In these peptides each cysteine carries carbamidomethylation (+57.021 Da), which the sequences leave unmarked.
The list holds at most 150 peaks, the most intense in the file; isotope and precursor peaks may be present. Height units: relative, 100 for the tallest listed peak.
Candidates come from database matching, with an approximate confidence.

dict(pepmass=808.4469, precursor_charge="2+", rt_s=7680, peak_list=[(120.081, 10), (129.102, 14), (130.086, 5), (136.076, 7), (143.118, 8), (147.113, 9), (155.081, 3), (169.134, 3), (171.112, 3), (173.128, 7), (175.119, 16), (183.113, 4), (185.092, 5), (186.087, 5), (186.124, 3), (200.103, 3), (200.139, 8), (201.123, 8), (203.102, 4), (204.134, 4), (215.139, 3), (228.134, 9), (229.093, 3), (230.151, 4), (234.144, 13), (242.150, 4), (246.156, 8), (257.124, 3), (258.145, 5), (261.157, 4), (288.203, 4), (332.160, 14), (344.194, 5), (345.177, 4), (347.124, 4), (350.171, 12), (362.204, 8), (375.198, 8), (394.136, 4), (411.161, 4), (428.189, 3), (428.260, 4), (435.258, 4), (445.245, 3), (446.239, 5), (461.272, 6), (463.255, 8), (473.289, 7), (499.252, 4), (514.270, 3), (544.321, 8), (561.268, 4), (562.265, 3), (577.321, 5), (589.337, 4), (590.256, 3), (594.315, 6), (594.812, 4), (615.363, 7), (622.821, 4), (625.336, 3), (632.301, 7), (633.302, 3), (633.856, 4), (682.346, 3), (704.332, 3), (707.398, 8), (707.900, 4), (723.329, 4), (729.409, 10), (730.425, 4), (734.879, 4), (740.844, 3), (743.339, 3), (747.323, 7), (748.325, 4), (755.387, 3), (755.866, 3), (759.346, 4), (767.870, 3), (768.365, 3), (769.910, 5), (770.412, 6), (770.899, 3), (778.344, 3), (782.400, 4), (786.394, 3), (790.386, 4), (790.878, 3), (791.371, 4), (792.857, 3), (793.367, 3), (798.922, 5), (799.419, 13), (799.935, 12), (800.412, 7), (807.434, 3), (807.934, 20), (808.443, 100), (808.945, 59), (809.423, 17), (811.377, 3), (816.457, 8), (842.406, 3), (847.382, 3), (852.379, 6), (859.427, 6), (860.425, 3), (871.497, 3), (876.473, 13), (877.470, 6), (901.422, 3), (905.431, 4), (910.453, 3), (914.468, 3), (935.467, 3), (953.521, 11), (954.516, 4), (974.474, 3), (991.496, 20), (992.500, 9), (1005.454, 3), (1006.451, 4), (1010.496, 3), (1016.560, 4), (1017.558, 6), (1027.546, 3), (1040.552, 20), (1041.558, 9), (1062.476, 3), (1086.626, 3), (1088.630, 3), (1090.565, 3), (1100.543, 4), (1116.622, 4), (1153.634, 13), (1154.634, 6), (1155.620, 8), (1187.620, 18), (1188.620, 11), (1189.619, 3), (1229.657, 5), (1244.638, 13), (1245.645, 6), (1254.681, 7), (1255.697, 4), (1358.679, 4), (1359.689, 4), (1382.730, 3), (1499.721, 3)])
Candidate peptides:
1. TTFILSHNLQVQSK, confident, 99%
Monoisotopic mass: 1614.8730 Da; Precursor mass error: +3.9 ppm; Bond coverage: 12 of 13; Observed mass: 1614.879 Da
Peak labels: y1+ 147.11 | y2+ 234.14 | y3+ 362.20 | y4+ 461.27 | y5+ 589.34 | y7+ 816.46 | y8+ 953.52 | y9+ 1040.55 | y10+ 1153.63 | y10++ 577.32 | y11++ 633.86 | y12++ 707.40 | b2+ 203.10 | b3+ 350.17 | b4+ 463.26 | b8+ 914.47 | b9+ 1027.55 | b10+ 1155.62 | b11+ 1254.68 | b12+ 1382.73 | y1-H2O+ 129.10 | y1-NH3+ 130.09 | y3-H2O+ 344.19 | y3-NH3+ 345.18 | b2-H2O+ 185.09 | b3-H2O+ 332.16 | b4-H2O+ 445.25 | a4+ 435.26 | p-NH3++ 799.94 | p++ 808.44 | immonium F 120.08 | y12++ 13C 707.90 | p++ 13C 808.95 | y8+ 13C 954.52 | y9+ 13C 1041.56 | y10+ 13C 1154.63

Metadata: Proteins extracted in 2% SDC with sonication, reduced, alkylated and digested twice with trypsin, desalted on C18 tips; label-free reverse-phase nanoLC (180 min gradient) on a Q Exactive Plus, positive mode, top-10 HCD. Recorded for this sample: organism: Synechococcus; treatment: cyanophage infection. Proteolysis: trypsin. The peptide ions were fragmented by HCD.